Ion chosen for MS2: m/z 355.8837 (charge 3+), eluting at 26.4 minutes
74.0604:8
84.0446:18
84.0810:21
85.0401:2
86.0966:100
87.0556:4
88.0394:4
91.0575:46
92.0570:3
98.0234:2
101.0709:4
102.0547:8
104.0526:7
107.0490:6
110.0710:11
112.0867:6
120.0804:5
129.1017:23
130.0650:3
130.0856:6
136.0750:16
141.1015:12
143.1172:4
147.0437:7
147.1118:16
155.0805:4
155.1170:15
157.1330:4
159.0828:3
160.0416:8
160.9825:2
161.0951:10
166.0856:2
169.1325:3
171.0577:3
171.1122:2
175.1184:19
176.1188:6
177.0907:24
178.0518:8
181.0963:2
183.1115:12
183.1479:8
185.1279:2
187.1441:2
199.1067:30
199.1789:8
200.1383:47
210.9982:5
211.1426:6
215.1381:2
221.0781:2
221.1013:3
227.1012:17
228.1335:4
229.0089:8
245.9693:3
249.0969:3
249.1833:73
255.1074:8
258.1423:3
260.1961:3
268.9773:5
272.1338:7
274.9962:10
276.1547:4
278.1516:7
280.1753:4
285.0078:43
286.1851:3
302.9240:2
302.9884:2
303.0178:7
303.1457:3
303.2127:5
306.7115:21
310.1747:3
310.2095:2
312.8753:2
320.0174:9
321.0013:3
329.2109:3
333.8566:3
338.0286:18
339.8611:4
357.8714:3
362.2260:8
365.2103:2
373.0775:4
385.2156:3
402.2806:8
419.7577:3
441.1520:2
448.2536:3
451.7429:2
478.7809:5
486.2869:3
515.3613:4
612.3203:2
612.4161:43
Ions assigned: 175.1184 -> y1 +R | 303.2127 -> y2 +K | 402.2806 -> y3 +V | 515.3613 -> y4 +L | 612.4161 -> y5 +P | 306.7115 -> y5++ | 419.7577 -> y7++ +PE | 280.1753 -> y7+++ | 228.1335 -> b2 +NI | 286.1851 -> y2-NH3 | 362.2260 -> y6-H2O++ | 87.0556 -> a1 | 200.1383 -> a2 | 310.2095 -> internal-PLV | 84.0446 -> Imm-E-H2O | 84.0810 -> Imm-K-NH3 | 86.0966 -> Imm-L/I | 102.0547 -> Imm-E | 112.0867 -> Imm-R-NH3
Best candidate: NIPEPLVKR - high, 99%
Modified residues: none | Molecular formula: C48H84N14O13 | Precursor error: -4.6 ppm | Intensity explained: 34% | Cleavages seen: 6 of 8 | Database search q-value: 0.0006 | Protein match: Antitoxin FitA-like ribbon-helix-helix domain-containing protein (NITMOv2_4860, A0A0K2GJU7) | Precursor neutral mass: 1064.629 Da | Stretches of unproven order: N1-I2, P3-E4

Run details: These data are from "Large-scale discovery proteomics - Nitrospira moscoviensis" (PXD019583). Species of origin: Nitrospira moscoviensis. Conditions of this sample: run type: fraction series; strain: M-1; genome: NZ_CP011801.1; material: cells; medium: NOB mineral salts medium with nitrite; setting: membrane bioreactor, steady state; extract: soluble protein fraction, high pH reversed-phase fractionated; fraction: high pH fraction 3. Digestion was done with trypsin. Note that the instrument was Q Exactive.